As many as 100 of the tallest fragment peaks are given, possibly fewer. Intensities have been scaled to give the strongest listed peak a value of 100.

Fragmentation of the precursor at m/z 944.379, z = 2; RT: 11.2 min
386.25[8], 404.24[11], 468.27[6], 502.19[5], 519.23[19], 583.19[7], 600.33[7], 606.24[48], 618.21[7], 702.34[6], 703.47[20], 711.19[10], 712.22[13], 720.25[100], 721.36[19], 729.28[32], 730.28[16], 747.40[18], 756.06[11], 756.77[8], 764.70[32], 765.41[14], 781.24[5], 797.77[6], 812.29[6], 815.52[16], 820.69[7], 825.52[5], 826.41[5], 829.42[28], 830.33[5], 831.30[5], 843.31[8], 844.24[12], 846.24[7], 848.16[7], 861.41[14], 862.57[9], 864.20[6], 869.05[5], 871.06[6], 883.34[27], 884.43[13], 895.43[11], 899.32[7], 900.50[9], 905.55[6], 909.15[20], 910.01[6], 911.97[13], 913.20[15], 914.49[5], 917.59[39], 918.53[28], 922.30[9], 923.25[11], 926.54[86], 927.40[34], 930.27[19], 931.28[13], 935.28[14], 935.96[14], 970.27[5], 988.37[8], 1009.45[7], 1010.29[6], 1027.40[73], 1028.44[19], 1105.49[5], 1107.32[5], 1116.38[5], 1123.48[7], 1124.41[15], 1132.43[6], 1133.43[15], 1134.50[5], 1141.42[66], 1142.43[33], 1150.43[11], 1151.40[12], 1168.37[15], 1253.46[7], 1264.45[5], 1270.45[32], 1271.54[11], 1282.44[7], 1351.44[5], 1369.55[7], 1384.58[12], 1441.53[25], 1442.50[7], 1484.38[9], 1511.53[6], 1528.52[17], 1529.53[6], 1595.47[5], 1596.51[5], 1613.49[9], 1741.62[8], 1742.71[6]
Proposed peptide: ETESGNENSGYNSDEQK (99%)
PTMs: none; Bonds covered: 13 of 16; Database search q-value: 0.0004; Stretches of unproven order: E1-T2, S9-G10, Q16-K17
Explained peaks: y6 = 720.25 | y9 = 1027.40 | y10 = 1141.42 | y5 = 606.24 | y10+i = 1142.43 | y14(2+) = 764.70 | b7-18 = 729.28 | y11 = 1270.45 | y15(2+) = 829.42 | y7 = 883.34 | y13 = 1441.53 | y4 = 519.23 | y9+i = 1028.44 | b9-18 = 930.27 | y14 = 1528.52 | y10-17 = 1124.41 | b11 = 1168.37 | precursor-18(2+) = 935.28 | b8 = 861.41 | y13-18(2+) = 712.22 | y7+i = 884.43 | b8-17 = 844.24 | y12 = 1384.58 | b11-17 = 1151.40 | y3 = 404.24 | y8-17 = 923.25 | b11-18 = 1150.43 | y11+i = 1271.54 | b14 = 1484.38 | b8+i = 862.57 | y8-18 = 922.30 | b15 = 1613.49 | b10-17 = 988.37 | y3-18 = 386.25 | b8-18 = 843.31 | b6-18 = 600.33 | b12 = 1282.44 | y10-18 = 1123.48 | y9-18 = 1009.45 | y11-17 = 1253.46 | b13 = 1369.55 | b6 = 618.21 | y13+i = 1442.50 | y14-17 = 1511.53 | y14+i = 1529.53 | y6-18 = 702.34 | b13-18 = 1351.44 | y4-17 = 502.19 | b15-18 = 1595.47 | b12-18 = 1264.45

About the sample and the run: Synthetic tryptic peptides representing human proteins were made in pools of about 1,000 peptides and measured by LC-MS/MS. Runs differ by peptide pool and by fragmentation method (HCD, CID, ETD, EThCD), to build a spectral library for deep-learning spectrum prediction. Acquisition: CID on Orbitrap Fusion ETD. Fragments were measured at unit resolution, so match them within 0.5 m/z. Sample: chemically synthesised peptides.